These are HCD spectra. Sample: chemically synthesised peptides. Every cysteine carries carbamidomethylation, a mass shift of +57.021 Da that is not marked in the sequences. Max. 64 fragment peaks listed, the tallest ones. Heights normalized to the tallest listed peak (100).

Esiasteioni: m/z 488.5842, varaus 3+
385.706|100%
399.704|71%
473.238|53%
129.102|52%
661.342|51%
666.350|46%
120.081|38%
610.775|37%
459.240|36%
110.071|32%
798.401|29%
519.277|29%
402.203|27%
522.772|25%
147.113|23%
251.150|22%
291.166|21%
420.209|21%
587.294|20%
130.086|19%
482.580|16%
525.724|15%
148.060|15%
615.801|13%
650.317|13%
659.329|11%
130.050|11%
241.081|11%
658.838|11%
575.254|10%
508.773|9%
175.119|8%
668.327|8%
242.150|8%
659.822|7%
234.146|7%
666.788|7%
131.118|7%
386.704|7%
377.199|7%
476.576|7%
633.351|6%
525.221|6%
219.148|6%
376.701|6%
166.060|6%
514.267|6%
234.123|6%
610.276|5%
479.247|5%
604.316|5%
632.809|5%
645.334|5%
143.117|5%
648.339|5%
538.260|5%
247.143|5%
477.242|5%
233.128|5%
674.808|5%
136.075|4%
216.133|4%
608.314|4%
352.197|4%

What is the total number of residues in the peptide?
It contains 13 residues.

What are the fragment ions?
b7^2 (399.704) | b8^2 (473.238) | y1-H2O (129.102) | b6 (661.342) | y6 (666.350) | Imm-F (120.081) | Imm-H (110.071) | b7 (798.401) | y5 (519.277) | y7^2 (402.203) | b9^2 (522.772) | y1 (147.113) | y3 (291.166) | y4 (420.209) | b10^2 (587.294) | y1-NH3 (130.086) | precursor-H2O^3 (482.580) | b11^2 (615.801) | b12-H2O^2 (650.317) | y12^2 (658.838) | y2 (234.146) | a6 (633.351) | internal FV-CO (219.148) | b5 (604.316) | y6-H2O (648.339) | internal FV (247.143) | y2-H2O (216.133) | y11^2 (608.314)

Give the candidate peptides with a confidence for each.
FTRQAGHFVEGSK - 99%

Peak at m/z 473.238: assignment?
m/z 473.238 corresponds to b8^2, i.e. the first 8 residues (FTRQAGHF), charge 2+.

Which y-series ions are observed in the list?
y1, y2, y3, y4, y5, y6, y7, y11 and y12.

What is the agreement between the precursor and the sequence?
-0.6 ppm, based on a calculated m/z of 488.5845.